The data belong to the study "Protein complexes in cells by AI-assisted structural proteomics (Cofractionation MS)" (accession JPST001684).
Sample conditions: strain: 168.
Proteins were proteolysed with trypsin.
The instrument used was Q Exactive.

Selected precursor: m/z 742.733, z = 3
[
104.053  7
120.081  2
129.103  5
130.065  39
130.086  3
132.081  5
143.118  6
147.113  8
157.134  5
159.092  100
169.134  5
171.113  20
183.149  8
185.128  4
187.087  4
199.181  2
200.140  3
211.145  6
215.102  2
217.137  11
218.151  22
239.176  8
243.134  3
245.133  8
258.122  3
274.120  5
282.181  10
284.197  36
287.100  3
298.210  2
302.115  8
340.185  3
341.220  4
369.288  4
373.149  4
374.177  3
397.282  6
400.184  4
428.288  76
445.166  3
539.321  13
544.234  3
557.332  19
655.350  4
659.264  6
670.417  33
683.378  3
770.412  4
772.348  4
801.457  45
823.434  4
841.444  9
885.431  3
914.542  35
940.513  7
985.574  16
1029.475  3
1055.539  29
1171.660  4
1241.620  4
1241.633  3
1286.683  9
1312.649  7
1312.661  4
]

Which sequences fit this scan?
{"VAILGGGDSAVDWALMLEPIAK": "99%"}

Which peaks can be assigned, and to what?
y1 (147.113), y2 (218.151), y4 (428.288), y5 (557.332), y6 (670.417), y7 (801.457), y8 (914.542), y9 (985.574), y10 (1171.660), y11 (1286.683), b2 (171.113), b3 (284.197), b4 (397.282), b8 (683.378), b9 (770.412), b10 (841.444), b11 (940.513), b12 (1055.539), b13 (1241.620), b14 (1312.649), y1-H2O (129.103), y1-NH3 (130.086), y2-H2O (200.140), y5-H2O (539.321), b10-H2O (823.434), a2 (143.118), a4 (369.288), AI-CO internal (157.134), PI-CO internal (183.149), AI internal (185.128), PI internal (211.145), VD internal (215.102), LM-CO internal (217.137), LE internal (243.134), LM internal (245.133), WA internal (258.122), DW-CO internal (274.120), PIA internal (282.181), GGGD internal (287.100), DW internal (302.115), LEP internal (340.185), ILGG internal (341.220), DWA internal (373.149), MLE internal (374.177), immonium M (104.053), immonium W (159.092)

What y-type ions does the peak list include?
y1, y2, y4, y5, y6, y7, y8, y9, y10 and y11.